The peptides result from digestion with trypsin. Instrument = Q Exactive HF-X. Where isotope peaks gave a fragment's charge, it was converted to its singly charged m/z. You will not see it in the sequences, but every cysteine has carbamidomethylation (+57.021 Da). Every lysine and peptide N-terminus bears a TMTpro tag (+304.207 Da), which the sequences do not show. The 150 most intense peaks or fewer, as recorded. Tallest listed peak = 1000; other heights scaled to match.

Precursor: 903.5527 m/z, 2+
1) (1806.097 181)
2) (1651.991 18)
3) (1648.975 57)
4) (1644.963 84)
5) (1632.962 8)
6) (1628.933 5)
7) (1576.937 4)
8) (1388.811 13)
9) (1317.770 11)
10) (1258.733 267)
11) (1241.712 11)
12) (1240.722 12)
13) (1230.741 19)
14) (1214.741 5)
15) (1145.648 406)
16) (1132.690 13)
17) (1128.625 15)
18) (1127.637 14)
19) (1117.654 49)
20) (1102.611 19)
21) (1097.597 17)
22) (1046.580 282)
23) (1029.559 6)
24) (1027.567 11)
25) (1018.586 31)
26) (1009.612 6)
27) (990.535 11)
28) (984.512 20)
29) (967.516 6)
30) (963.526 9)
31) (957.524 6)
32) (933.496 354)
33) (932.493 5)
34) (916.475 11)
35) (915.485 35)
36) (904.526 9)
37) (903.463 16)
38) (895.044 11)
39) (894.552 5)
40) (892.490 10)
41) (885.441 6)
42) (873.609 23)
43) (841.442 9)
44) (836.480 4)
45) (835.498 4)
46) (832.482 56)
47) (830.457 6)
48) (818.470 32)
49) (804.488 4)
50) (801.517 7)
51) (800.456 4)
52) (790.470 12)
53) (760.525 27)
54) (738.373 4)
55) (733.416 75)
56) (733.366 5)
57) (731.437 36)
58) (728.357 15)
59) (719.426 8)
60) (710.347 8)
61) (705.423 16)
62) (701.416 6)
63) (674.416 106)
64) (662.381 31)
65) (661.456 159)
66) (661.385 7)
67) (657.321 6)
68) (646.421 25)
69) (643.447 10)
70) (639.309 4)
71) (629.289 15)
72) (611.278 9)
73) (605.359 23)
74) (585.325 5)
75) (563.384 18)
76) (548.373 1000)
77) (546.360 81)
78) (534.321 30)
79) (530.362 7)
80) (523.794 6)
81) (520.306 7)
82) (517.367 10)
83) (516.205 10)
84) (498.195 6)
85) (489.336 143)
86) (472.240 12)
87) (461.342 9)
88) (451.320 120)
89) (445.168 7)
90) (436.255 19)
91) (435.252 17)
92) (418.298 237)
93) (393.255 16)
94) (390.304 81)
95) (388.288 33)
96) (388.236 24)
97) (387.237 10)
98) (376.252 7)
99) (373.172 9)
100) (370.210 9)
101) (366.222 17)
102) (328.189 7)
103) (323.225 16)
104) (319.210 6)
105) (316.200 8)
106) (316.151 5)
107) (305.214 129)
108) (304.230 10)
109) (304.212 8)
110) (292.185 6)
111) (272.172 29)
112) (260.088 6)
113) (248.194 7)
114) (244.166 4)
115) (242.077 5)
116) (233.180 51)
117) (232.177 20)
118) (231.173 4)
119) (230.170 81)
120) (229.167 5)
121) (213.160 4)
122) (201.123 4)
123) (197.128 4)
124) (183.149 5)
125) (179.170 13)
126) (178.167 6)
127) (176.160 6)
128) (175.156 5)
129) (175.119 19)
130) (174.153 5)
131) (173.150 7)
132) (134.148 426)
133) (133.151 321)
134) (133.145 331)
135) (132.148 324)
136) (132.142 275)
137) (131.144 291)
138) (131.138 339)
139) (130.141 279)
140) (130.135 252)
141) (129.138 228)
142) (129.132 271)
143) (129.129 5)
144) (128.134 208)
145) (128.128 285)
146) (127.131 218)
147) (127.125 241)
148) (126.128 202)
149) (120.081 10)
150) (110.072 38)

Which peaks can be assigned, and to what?
* 451.320 = y1+ +K
* 548.373 = y2+ +P
* 661.456 = y3+ +I
* 760.525 = y4+ +V
* 873.609 = y5+ +L
* 1132.690 = y8+ +GSD
* 1317.770 = y10+ +GQ
* 1388.811 = y11+ +A
* 418.298 = b1+ +L
* 489.336 = b2+ +A
* 546.360 = b3+ +G
* 674.416 = b4+ +Q
* 731.437 = b5+ +G
* 818.470 = b6+ +S
* 933.496 = b7+ +D
* 1046.580 = b8+ +L
* 1145.648 = b9+ +V
* 1258.733 = b10+ +I
* 530.362 = y2-H2O+
* 643.447 = y3-H2O+
* 800.456 = b6-H2O+
* 915.485 = b7-H2O+
* 916.475 = b7-NH3+
* 1029.559 = b8-NH3+
* 1127.637 = b9-H2O+
* 1128.625 = b9-NH3+
* 1240.722 = b10-H2O+
* 390.304 = a1+
* 461.342 = a2+
* 646.421 = a4+
* 790.470 = a6+
* 1018.586 = a8+
* 1117.654 = a9+
* 1230.741 = a10+
* 894.552 = precursor-H2O++
* 895.044 = precursor-NH3++
* 1806.097 = precursor+
* 213.160 = int(LV)
* 242.077 = int(GSD-H2O)
* 260.088 = int(GSD)
* 316.151 = int(SDL)
* 328.189 = int(DLV)
* 373.172 = int(GSDL)
* 305.214 = cleaved tag
* 126.128 = tag reporter
* 127.125 = tag reporter
* 127.131 = tag reporter
* 128.128 = tag reporter
* 128.134 = tag reporter
* 129.129 = tag reporter
* 129.132 = tag reporter
* 129.138 = tag reporter
* 130.135 = tag reporter
* 130.141 = tag reporter
* 131.138 = tag reporter
* 131.144 = tag reporter
* 132.142 = tag reporter
* 132.148 = tag reporter
* 133.145 = tag reporter
* 133.151 = tag reporter
* 134.148 = tag reporter

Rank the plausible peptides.
LAGQGSDLVIPK
Probability correct: 0.99

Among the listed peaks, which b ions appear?
b1, b2, b3, b4, b5, b6, b7, b8, b9 and b10.